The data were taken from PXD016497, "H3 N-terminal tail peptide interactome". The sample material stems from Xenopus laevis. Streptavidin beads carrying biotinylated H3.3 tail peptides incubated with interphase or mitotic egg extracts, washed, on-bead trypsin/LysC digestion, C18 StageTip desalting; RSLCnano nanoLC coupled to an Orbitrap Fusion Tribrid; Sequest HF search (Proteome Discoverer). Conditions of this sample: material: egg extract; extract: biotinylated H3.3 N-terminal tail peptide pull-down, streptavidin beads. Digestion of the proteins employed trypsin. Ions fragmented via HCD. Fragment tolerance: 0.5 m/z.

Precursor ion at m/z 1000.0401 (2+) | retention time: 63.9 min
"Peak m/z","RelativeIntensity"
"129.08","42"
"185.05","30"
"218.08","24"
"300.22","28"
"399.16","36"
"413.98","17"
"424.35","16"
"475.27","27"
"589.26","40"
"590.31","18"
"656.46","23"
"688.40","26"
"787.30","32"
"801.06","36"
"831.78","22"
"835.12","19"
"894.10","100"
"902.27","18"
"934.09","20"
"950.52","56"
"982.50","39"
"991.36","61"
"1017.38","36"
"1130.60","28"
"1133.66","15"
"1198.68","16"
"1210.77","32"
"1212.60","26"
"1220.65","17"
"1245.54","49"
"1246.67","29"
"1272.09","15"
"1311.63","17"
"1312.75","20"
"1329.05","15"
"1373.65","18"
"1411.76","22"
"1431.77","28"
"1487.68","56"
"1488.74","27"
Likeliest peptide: VIGELGGKDLDDVVNSGLAK (0.99)
Modifications: none
Elemental formula: C86H147N23O31
Monoisotopic mass: 1998.0633 Da
Precursor error: +1.2 ppm
Share of listed intensity explained: 76%
Bonds covered: 15 of 19
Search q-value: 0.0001
Species: Xenopus laevis
Neutral mass: 1998.066 Da
Order taken from the database: G3-E4, S16-G17, A19-K20
Explained peaks: 129.08 y1-H2O+; 185.05 a2+; 218.08 y2+; 399.16 b4+; 475.27 y5+; 589.26 y6+; 590.31 y6+ 13C; 656.46 b13++; 688.40 y7+; 787.30 y8+; 801.06 y16++; 835.12 b17++; 894.10 y18++; 902.27 y9+; 950.52 y19++; 982.50 b10+; 991.36 precursor-H2O++; 1017.38 y10+; 1130.60 y11+; 1212.60 b12+; 1245.54 y12+; 1246.67 y12+ 13C; 1311.63 b13+; 1373.65 y13+; 1487.68 y15+; 1488.74 y15+ 13C